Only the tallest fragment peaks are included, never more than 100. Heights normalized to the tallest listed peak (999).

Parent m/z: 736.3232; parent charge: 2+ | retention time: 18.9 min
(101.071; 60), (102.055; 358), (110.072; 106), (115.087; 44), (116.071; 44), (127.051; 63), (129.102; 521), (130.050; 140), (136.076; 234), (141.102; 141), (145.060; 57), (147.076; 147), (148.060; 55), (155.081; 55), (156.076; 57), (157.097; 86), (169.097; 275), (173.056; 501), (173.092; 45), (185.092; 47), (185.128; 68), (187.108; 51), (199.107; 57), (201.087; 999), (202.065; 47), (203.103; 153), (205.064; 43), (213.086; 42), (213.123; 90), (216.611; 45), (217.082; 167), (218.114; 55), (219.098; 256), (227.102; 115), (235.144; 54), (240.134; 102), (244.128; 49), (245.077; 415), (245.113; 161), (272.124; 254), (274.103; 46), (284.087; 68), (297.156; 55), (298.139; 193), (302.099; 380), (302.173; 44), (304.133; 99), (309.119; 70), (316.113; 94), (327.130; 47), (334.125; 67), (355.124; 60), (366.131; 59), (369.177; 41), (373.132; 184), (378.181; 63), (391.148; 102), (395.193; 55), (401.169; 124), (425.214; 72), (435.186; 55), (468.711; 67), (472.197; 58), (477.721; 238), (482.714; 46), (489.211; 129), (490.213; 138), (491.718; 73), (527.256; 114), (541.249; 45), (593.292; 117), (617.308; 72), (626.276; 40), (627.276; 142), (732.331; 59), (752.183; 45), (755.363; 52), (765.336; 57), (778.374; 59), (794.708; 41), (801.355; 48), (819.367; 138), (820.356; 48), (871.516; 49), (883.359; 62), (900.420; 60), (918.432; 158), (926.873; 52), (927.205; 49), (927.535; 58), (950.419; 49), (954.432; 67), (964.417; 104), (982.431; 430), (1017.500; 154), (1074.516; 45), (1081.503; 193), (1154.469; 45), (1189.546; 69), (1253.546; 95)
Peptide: VGM[Oxidation]GQKDSYVGDEA 0.99
Modifications: oxidation on M3
Molecular formula: C60H94N16O25S
Error: +1.5 ppm
Intensity explained: 55%
Bond coverage: 10 of 13
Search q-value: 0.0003
Measured neutral mass: 1470.632 Da
Stretches of unproven order: V1-G2, G4-Q5, E13-A14
Labelled peaks:
- 219.098: y2
- 334.125: y3
- 391.148: y4
- 490.213: y5
- 157.097: b2
- 304.133: b3
- 489.211: b5
- 617.308: b6
- 732.331: b7
- 819.367: b8
- 982.431: b9
- 491.718: b9 2+
- 1081.503: b10
- 541.249: b10 2+
- 1253.546: b12
- 627.276: b12 2+
- 201.087: y2-H2O
- 316.113: y3-H2O
- 373.132: y4-H2O
- 240.134: b3-CH4SO
- 297.156: b4-CH4SO
- 425.214: b5-CH4SO
- 755.363: b8-CH4SO
- 801.355: b8-H2O
- 918.432: b9-CH4SO
- 964.417: b9-H2O
- 482.714: b9-H2O 2+
- 1017.500: b10-CH4SO
- 1074.516: b11-CH4SO
- 1189.546: b12-CH4SO
- 129.102: a2
- 954.432: a9
- 272.124: VGD internal
- 284.087: GDE-H2O internal
- 302.099: GDE internal
- 366.131: DSY internal
- 401.169: VGDE internal
- 435.186: YVGD internal
- 101.071: immonium Q
- 102.055: immonium E
- 136.076: immonium Y

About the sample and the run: The origin of the sample is Siniperca chuatsi. Experimental condition: material: fermented fish (Chouguiyu); treatment: spontaneous fermentation; time: 8 days fermentation; extract: peptide extract (0.01 M HCl, ethanol deproteinised). Data were acquired on peptides that had not been treated with a protease. Setup: Q Exactive HF, HCD.